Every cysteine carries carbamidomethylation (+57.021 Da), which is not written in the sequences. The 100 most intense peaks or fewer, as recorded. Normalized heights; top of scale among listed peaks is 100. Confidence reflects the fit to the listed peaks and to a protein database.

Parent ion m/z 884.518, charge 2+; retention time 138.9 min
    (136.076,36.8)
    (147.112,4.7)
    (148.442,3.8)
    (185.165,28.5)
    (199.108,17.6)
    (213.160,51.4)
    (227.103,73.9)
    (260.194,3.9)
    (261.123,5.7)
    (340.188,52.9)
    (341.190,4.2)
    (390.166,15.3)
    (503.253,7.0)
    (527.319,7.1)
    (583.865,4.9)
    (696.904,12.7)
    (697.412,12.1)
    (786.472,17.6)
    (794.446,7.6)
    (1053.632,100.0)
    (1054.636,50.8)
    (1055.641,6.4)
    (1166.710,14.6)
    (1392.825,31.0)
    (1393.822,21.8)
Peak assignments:
147.112	y1 +K
260.194	y2 +L
786.472	y7
1053.632	y10 +PGI
527.319	y10²⁺
1166.710	y11 +L
583.865	y11²⁺
1392.825	y13 +PE
696.904	y13²⁺
213.160	b2 +VL
794.446	b7-H2O
185.165	a2
199.108	internal PE-CO
227.103	internal PE
261.123	internal YP
340.188	internal PEL
390.166	internal YPE
503.253	internal LYPE
136.076	Imm-Y
341.190	internal PEL 13C
697.412	y13²⁺ 13C
1054.636	y10 13C
1055.641	y10 13C2
1393.822	y13 13C
Peptide: VLYPELPGIGENLILK (prob. 0.90)
Elemental formula: C84H138N18O23 | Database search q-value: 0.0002 | Source protein: SCP domain-containing protein (CELE_F57B7.2, B6EU60) | Protein positions: 197-212 | Species: Caenorhabditis elegans | Measured neutral mass: 1767.021 Da

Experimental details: The sample under study is from Caenorhabditis elegans. Conditions of this sample: material: whole animals, neuronal proteins labelled by TurboID; genotype: pkc-1(nj3) loss of function; pan-neuronal TurboID; time: young adult; extract: streptavidin-enriched proteins, total peptides. Digestion protease: trypsin. Fragment spectra were generated by HCD and measured on Q Exactive HF.